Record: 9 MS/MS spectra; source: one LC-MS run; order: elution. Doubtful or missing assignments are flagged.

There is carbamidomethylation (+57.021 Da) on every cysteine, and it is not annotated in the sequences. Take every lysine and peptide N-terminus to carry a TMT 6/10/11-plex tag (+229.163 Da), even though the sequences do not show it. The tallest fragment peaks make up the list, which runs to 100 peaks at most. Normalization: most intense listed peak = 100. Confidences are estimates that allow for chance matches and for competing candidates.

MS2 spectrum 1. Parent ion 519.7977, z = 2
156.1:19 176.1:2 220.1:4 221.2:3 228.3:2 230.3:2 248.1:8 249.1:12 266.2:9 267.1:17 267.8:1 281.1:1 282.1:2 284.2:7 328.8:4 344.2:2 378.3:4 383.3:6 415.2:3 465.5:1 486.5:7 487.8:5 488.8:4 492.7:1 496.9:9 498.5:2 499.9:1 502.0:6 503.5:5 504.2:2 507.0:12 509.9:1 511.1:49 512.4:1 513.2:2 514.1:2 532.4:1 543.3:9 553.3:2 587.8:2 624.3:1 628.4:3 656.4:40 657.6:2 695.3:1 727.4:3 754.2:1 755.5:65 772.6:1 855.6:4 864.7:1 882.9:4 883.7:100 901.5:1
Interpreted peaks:
m/z 156.1: y1 +H
m/z 284.2: y2 +Q
m/z 383.3: y3 +V
m/z 249.1: y4++ +L
m/z 344.2: b1 +N
m/z 415.2: b2 +A
m/z 543.3: b4 +AG
m/z 656.4: b5 +L
m/z 755.5: b6 +V
m/z 883.7: b7 +Q
m/z 266.2: y2-H2O
m/z 267.1: y2-NH3
m/z 628.4: a5
m/z 727.4: a6
m/z 855.6: a7
m/z 511.1: p-H2O++
Matches:
#1 NAAGLVQH: 99%

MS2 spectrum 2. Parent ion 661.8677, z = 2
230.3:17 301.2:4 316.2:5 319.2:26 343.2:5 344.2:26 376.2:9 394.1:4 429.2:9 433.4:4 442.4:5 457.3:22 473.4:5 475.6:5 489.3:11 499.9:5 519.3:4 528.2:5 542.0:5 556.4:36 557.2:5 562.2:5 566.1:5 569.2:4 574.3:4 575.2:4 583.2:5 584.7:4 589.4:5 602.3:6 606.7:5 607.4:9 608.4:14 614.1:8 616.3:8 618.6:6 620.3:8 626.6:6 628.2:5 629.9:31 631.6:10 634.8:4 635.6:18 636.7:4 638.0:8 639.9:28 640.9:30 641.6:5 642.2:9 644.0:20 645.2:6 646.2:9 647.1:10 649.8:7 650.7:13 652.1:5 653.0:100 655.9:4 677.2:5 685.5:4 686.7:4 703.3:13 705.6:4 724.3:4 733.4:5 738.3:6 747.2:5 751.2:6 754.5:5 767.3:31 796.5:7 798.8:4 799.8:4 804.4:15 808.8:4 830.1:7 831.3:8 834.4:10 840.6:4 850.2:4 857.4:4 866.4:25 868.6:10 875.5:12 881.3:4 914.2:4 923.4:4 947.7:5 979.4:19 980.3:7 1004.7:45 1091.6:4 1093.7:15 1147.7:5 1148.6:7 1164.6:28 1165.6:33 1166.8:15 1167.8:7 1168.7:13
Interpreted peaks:
m/z 319.2: y3 +SGR
m/z 519.3: y5 +AE
m/z 620.3: y6 +T
m/z 767.3: y7 +F
m/z 866.4: y8 +V
m/z 979.4: y9 +L
m/z 344.2: b1 +N
m/z 457.3: b2 +L
m/z 556.4: b3 +V
m/z 703.3: b4 +F
m/z 804.4: b5 +T
m/z 875.5: b6 +A
m/z 1004.7: b7 +E
m/z 1091.6: b8 +S
m/z 1148.6: b9 +G
m/z 301.2: y3-H2O
m/z 602.3: y6-H2O
m/z 685.5: b4-H2O
m/z 316.2: a1
m/z 429.2: a2
m/z 653.0: p-H2O++
m/z 557.2: b3 13C
m/z 980.3: y9 13C
Matches:
#1 NLVFTAESGR: 99%

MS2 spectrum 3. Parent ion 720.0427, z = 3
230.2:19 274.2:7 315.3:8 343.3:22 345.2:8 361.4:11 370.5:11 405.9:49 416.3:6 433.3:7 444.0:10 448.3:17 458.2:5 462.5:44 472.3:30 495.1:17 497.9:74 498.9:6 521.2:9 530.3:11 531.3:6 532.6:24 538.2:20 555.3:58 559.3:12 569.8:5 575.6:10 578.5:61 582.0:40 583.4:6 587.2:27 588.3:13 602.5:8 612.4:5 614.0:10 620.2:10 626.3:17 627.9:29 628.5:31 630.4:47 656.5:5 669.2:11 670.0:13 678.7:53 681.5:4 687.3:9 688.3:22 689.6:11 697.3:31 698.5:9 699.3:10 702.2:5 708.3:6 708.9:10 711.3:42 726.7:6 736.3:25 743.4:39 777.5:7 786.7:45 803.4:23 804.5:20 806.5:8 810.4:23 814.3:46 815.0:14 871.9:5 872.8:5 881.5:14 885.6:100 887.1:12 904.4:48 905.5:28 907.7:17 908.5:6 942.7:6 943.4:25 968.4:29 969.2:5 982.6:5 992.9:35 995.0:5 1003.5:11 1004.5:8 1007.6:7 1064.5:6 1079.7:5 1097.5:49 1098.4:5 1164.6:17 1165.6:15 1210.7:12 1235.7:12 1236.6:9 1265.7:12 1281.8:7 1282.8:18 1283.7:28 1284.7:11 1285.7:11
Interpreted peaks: no assignments
Matches: unknown

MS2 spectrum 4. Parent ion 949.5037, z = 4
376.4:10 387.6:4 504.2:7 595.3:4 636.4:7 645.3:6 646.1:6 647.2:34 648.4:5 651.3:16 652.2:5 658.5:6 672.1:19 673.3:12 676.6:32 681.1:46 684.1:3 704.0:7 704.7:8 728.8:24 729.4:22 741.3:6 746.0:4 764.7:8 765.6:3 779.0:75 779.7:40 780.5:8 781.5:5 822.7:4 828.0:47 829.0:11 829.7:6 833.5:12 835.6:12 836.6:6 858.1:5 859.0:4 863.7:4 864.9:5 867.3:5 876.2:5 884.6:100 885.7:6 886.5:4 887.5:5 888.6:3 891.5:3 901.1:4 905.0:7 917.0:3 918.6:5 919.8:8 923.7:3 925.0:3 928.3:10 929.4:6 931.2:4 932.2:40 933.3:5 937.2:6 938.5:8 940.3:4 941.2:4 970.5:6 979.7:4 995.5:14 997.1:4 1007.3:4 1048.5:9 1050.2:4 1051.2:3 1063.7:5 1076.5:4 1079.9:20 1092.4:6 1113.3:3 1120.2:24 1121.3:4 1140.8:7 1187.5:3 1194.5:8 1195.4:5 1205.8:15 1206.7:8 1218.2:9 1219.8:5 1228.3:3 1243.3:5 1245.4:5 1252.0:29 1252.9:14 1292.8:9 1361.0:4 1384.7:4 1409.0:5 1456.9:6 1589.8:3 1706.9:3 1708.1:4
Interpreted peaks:
m/z 376.4: y1 +K
m/z 651.3: y3 +FQ
m/z 835.6: y5 +AL
m/z 995.5: y6 +C
m/z 1292.8: y9 +PSL
m/z 647.2: y9++
m/z 658.5: b2 +KA
m/z 1361.0: b10
m/z 681.1: b10++
m/z 729.4: b11++ +P
m/z 779.0: b12++ +V
m/z 1252.0: b21++
m/z 652.2: y3 13C
m/z 836.6: y5 13C
Matches:
#1 KADAATATTAPVPPSATDDFDPSLCALFQK at M+1: 99%

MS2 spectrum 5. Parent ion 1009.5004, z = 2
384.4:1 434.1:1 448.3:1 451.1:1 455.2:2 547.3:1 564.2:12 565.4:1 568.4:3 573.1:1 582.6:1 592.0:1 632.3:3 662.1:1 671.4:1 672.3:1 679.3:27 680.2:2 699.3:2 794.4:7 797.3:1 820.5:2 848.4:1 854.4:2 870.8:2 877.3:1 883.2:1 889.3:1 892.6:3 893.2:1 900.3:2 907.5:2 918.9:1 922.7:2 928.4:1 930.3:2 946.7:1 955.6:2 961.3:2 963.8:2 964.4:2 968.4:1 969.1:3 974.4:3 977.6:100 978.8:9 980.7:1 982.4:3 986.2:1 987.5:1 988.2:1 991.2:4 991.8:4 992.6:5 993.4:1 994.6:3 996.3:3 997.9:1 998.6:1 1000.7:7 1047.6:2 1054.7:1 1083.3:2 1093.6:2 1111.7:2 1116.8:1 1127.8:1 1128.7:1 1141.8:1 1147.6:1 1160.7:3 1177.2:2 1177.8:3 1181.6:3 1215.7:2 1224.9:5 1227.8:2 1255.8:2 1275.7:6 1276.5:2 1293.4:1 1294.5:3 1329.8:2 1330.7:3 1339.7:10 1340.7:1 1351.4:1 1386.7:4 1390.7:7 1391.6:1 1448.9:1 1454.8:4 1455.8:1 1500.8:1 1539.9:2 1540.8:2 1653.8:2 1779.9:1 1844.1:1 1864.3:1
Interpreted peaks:
m/z 564.2: y4
m/z 679.3: y5 +D
m/z 794.4: y6 +N(deam)
m/z 907.5: y7 +I
m/z 1386.7: y11
m/z 632.3: b4
m/z 1224.9: b9
m/z 1339.7: b10 +N(deam)
m/z 1454.8: b11 +D
m/z 1000.7: p-H2O++
m/z 565.4: y4 13C
m/z 680.2: y5 13C
m/z 1340.7: b10 13C
m/z 1455.8: b11 13C
Matches:
#1 AM(ox)AIMNSFIN(deam)DIFER: 98%

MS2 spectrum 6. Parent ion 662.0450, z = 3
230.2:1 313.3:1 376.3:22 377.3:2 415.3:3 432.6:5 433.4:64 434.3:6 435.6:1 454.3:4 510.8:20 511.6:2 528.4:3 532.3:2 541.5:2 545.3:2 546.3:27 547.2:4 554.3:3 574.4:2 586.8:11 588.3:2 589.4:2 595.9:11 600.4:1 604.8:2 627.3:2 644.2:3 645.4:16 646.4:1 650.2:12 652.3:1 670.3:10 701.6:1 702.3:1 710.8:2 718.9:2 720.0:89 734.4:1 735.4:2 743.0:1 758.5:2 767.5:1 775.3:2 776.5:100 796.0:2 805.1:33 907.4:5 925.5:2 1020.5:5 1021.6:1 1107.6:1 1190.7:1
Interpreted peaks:
m/z 376.3: y1 +K
m/z 433.4: y2 +G
m/z 546.3: y3 +I
m/z 645.4: y4 +V
m/z 907.4: b7
m/z 454.3: b7++
m/z 1020.5: b8 +L
m/z 510.8: b8++
m/z 554.3: b9++ +S
m/z 670.3: b11++ +TM
m/z 720.0: b12++ +V
m/z 805.1: b14++ +IG
m/z 415.3: y2-H2O
m/z 528.4: y3-H2O
m/z 758.5: y5-H2O
m/z 545.3: b9-H2O++
m/z 595.9: b10-H2O++
m/z 710.8: b12-H2O++
m/z 776.5: y5 or b13++
m/z 377.3: y1 13C
m/z 434.3: y2 13C
m/z 547.2: y3 13C
m/z 646.4: y4 13C
m/z 1021.6: b8 13C
Matches:
#1 ASSIFDGLSTMVIGK: 99%

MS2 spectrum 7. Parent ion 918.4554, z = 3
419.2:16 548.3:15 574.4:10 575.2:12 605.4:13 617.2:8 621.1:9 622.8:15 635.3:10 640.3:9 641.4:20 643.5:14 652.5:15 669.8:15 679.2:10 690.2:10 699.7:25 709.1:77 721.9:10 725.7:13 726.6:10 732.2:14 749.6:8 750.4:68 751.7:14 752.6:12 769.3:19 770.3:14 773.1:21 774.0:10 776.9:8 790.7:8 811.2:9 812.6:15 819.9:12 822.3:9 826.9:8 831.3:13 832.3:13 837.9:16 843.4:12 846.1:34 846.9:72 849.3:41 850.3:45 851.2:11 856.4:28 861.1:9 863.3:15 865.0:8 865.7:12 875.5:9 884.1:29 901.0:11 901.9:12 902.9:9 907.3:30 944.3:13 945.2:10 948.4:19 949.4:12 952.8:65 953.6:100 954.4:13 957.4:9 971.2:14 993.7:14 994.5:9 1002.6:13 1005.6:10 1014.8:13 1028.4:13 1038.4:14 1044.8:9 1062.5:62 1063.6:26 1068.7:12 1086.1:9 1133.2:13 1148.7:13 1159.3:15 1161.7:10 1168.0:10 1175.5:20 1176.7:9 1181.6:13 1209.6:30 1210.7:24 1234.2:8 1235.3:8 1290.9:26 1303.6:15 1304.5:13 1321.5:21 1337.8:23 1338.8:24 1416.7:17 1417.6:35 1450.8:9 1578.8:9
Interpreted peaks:
m/z 419.2: y3 +MLR
m/z 548.3: y4 +E
m/z 635.3: y5 +S
m/z 750.4: y6 +D
m/z 849.3: y7 +V
m/z 948.4: y8 +V
m/z 1062.5: y9 +N
m/z 1209.6: y10 +F
m/z 605.4: y10++
m/z 1450.8: y12 +IQ
m/z 1578.8: y13 +Q
m/z 641.4: b3 +TYF
m/z 769.3: b4 +Q
m/z 856.4: b5 +S
m/z 1028.4: b7 +N(deam)G
m/z 1175.5: b8 +F
m/z 1303.6: b9 +Q
m/z 1416.7: b10 +I
m/z 709.1: b10++
m/z 773.1: b11++ +Q
m/z 846.9: b12++ +F
m/z 952.8: b14++ +NV
m/z 1002.6: b15++ +V
m/z 1168.0: b18++ +DSE
m/z 1063.6: y9 13C
m/z 1176.7: b8 13C
m/z 1210.7: y10 13C
m/z 1304.5: b9 13C
Matches:
#1 TYFQSN(deam)GFQIQFNVVDSEMLR: 95%

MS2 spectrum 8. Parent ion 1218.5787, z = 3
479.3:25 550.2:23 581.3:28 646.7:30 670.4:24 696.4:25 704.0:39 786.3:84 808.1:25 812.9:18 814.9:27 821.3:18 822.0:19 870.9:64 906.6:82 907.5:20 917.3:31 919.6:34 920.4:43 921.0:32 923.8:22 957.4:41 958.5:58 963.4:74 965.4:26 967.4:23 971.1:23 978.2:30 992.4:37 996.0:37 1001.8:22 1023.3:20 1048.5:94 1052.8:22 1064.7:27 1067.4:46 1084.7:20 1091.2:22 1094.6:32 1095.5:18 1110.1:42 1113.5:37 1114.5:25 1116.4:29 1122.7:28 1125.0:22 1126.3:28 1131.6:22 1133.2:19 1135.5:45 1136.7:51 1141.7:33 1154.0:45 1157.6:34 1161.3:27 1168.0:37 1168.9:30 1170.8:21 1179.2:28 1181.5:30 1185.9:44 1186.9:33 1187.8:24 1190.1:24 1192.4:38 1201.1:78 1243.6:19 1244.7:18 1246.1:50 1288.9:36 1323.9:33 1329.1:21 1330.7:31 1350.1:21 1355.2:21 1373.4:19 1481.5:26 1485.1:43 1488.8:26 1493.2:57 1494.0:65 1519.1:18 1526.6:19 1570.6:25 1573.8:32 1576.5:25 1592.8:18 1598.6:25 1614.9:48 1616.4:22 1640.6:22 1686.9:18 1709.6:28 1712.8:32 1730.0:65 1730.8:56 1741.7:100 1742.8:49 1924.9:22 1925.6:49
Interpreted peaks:
m/z 1131.6: y9
m/z 1614.9: y14
m/z 808.1: y14++
m/z 1730.0: y15 +D
m/z 957.4: y17++ +AI
m/z 1181.5: y21++
m/z 919.6: b6
m/z 1570.6: b12
m/z 906.6: b15++ +AVA
m/z 1924.9: b16 +I
m/z 963.4: b16++
m/z 1493.2: b26++
m/z 1113.5: y9-H2O
m/z 958.5: b7-H2O
m/z 1114.5: y9-H2O 13C
m/z 1730.8: y15 13C
Matches:
#1 EFVDAQGANMDYAVAIDPSGELNANYFQ(deam)AFR: 35%
#2 EFVDAQGANMDYAVAIDPSGELN(deam)ANYFQAFR: 35%
#3 EFVDAQGANMDYAVAIDPSGELNAN(deam)YFQAFR: 15%

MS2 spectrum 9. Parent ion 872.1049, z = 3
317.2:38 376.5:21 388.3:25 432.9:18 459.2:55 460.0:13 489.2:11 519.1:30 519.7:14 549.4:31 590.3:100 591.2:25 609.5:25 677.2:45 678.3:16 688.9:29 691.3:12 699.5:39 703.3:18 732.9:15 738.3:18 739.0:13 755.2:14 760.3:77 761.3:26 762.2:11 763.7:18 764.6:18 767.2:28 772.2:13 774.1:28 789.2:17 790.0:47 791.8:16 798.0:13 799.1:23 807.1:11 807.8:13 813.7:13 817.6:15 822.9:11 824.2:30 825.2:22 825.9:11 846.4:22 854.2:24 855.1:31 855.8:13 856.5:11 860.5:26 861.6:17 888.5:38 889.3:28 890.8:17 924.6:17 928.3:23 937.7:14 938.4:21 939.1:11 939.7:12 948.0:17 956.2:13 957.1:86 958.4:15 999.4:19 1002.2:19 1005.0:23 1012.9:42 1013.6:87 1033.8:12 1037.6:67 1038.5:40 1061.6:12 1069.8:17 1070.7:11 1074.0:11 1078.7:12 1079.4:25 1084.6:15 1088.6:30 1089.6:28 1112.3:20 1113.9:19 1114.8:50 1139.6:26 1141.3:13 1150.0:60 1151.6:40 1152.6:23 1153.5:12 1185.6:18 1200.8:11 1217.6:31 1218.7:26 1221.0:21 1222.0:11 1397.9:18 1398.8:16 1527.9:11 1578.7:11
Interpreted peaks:
m/z 317.2: y3 +AAR
m/z 388.3: y4 +A
m/z 459.2: y5 +A
m/z 590.3: y6 +M
m/z 703.3: y7 +I
m/z 760.3: y8 +G
m/z 888.5: y9 +Q
m/z 1088.6: y11 +SL
m/z 1217.6: y12 +E
m/z 609.5: y12++
m/z 1005.0: y19++
m/z 1033.8: y20++ +G
m/z 549.4: b3 +YGV
m/z 938.4: b7
m/z 1037.6: b8 +V
m/z 699.5: b11++ +N(deam)NM
m/z 1012.9: b17++
m/z 1078.7: b18++ +M
m/z 1113.9: b19++ +A
m/z 1150.0: b20++ +A
m/z 855.1: b14-H2O++
m/z 591.2: y6 13C
m/z 761.3: y8 13C
m/z 1038.5: b8 13C
m/z 1218.7: y12 13C
Matches:
#1 YGVGAFNVN(deam)NMESLQGIMAAAAR: 35%
#2 YGVGAFN(deam)VNNMESLQGIMAAAAR: 30%
#3 YGVGAFNVNN(deam)MESLQGIMAAAAR: 30%

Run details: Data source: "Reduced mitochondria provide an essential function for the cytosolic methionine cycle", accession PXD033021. The sample is from Paratrimastix pyriformis. Conditions of this sample: material: cells; tmt channels: differential centrifugation subcellular fractions (LOPIT). Protein digestion was performed with trypsin. How were the spectra acquired? On Orbitrap Fusion, using CID. Fragment tolerance: 0.5 m/z.